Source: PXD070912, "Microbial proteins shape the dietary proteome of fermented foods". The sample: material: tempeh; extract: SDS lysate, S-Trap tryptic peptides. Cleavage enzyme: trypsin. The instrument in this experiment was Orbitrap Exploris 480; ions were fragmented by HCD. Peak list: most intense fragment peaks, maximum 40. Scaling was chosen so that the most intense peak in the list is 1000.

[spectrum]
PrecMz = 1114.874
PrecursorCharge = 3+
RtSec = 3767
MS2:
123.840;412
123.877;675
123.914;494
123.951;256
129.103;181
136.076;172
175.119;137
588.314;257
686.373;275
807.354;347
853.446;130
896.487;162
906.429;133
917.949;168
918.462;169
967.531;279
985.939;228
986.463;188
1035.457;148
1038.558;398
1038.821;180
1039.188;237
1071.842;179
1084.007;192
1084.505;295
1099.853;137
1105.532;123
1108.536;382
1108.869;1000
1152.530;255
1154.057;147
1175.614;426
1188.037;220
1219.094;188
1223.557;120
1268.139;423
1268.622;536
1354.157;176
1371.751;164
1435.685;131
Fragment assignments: 175.12 is y1 +R, 896.49 is y8, 967.53 is y9 +A, 1038.56 is y10 +A, 1175.61 is y11 +H, 588.31 is y11++, 1371.75 is y13 +PV, 686.37 is y13++, 853.45 is y16++ +YGN, 917.95 is y17++ +E, 1154.06 is y21++, 1268.14 is y23++ +VE, 1354.16 is y25++ +GN[+0.9840], 1435.69 is y26++ +Y, 1038.82 is y28+++ +DE, 1071.84 is y29+++ +V, 807.35 is b7, 906.43 is b8 +V, 1035.46 is b9 +E, 985.94 is b17++, 1084.01 is b19++ +PV, 1152.53 is b20++ +H, 1188.04 is b21++ +A, 1223.56 is b22++ +A, 1108.54 is precursor-H2O+++, 1108.87 is precursor-NH3+++, 136.08 is Y immonium, 1084.51 is b19++ 13C
Shortlist:
#1 KVDEYGN[+0.9840]VEKQTDEYGNPVHAASVTYVATR at M+1 [good, 90%]
PTMs: deamidation on N7 | Calculated mass: 3340.5848 Da | Backbone bonds with an ion: 15 of 29 | Precursor neutral mass: 3341.600 Da (M+1 peak) | Order taken from the database: D3-E4, G6-N7, K10-D13, Y15-N17, P18-V19, S23-T29